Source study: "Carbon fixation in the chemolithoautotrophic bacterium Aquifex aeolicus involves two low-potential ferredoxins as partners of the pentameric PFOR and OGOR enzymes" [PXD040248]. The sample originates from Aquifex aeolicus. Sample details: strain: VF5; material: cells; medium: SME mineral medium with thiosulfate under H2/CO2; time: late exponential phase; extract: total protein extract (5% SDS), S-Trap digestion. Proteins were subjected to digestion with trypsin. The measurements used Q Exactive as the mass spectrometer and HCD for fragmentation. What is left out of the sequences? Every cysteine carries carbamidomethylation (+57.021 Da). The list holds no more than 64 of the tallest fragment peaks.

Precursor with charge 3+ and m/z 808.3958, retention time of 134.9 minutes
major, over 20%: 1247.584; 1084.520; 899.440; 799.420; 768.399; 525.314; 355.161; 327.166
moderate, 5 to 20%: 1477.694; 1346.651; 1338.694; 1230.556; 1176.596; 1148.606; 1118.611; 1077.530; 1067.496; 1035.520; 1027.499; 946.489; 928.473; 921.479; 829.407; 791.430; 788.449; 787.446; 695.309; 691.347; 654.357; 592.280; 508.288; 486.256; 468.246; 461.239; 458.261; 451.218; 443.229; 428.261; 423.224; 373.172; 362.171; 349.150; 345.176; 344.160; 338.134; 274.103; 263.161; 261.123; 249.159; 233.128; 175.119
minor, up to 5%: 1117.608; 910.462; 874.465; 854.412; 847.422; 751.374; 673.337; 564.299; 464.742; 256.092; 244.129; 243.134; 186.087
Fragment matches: 175.12 (y1) | 428.26 (y4) | 525.31 (y5) | 263.16 (y5(2+)) | 654.36 (y6) | 768.40 (y7) | 899.44 (y8) | 1027.50 (y9) | 1084.52 (y10) | 1247.58 (y11) | 1346.65 (y12) | 1477.69 (y13) | 274.10 (b3) | 373.17 (b4) | 486.26 (b5) | 847.42 (b8) | 946.49 (b9) | 1077.53 (b10) | 1176.60 (b11) | 508.29 (y5-NH3) | 751.37 (y7-NH3) | 1067.50 (y10-NH3) | 1230.56 (y11-NH3) | 256.09 (b3-H2O) | 355.16 (b4-H2O) | 468.25 (b5-H2O) | 829.41 (b8-H2O) | 928.47 (b9-H2O) | 345.18 (a4) | 458.26 (a5) | 1148.61 (a11) | 186.09 (internal-GQ) | 233.13 (internal-PY-CO) | 244.13 (internal-SGV) | 261.12 (internal-PY) | 344.16 (internal-PYT-H2O) | 349.15 (internal-YGQ) | 362.17 (internal-PYT) | 461.24 (internal-PYTV) | 592.28 (internal-PYTVM) | 691.35 (internal-PYTVMV)
ID: ESGVLPYTVMVYGQMNEPPGVR
Estimated confidence: 0.99
Mods: none; Molecular formula: C107H167N27O33S2; Monoisotopic mass: 2422.1661 Da; Precursor error: -0.2 ppm; Backbone bonds with an ion: 15 of 21; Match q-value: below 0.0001; Species: Aquifex aeolicus; Neutral mass: 2422.166 Da; Order taken from the database: E1-G3, P6-T8, P19-V21